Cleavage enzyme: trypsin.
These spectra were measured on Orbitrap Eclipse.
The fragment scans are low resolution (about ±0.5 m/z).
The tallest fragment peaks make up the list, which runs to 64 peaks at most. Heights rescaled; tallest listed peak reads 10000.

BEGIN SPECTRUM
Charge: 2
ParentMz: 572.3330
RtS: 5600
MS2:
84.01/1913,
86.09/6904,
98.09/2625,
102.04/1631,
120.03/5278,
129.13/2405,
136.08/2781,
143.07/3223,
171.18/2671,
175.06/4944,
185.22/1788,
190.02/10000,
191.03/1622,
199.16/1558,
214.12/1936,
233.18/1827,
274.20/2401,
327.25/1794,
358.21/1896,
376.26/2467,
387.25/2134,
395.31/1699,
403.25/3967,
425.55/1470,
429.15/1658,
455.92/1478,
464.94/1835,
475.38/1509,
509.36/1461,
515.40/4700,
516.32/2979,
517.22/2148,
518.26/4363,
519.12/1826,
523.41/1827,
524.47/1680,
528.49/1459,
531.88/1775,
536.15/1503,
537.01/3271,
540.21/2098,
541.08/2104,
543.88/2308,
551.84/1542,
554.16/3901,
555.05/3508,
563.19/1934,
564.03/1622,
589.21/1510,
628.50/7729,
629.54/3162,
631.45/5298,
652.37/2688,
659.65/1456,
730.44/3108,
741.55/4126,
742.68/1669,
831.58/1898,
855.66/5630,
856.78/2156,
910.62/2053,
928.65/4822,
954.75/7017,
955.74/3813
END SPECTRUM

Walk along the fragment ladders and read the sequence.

Precursor: m/z 572.3330; charge: 2+; neutral mass: 1142.651 Da.

y series | from C-terminus | start H2O + H+ (19.018):
y1 175.06: +156.04 = R
y2 274.20: +99.14 = V
y3 387.25: +113.05 = L/I
y4 515.40: +128.15 = K/Q
y5 628.50: +113.10 = L/I
y6 741.55: +113.05 = L/I
y7 855.66: +114.11 = N
y8 954.75: +99.09 = V
End of the y ladder to MH+: 188.91 = a stretch that the mass alone does not identify

b series, N-terminal end first, starting from the mass of a proton (1.007):
b? 190.02: +189.01 = a stretch that the mass alone does not identify
b? 403.25: +213.23 = a gap that may be G + R, or N + V (this step gives no order)

So far the sequence reads <189.01>VNLL(K/Q)LVR, with masses in place of the unread parts. Leu and Ile weigh the same, so both are written L.

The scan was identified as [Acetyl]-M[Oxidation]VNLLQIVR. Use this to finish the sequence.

The gap of 189.01 is [Acetyl]-M[Oxidation], calculated 189.046.
Its calculated mass is 1142.648 Da, and the precursor gives 1142.651.

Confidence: secure, 99%
Annotated peaks:
86.09: Imm-L/I
175.06: y1
190.02: b1
274.20: y2
387.25: y3
403.25: b3
515.40: y4
628.50: y5
629.54: y5+i
741.55: y6
742.68: y6+i
855.66: y7
856.78: y7+i
954.75: y8
955.74: y8+i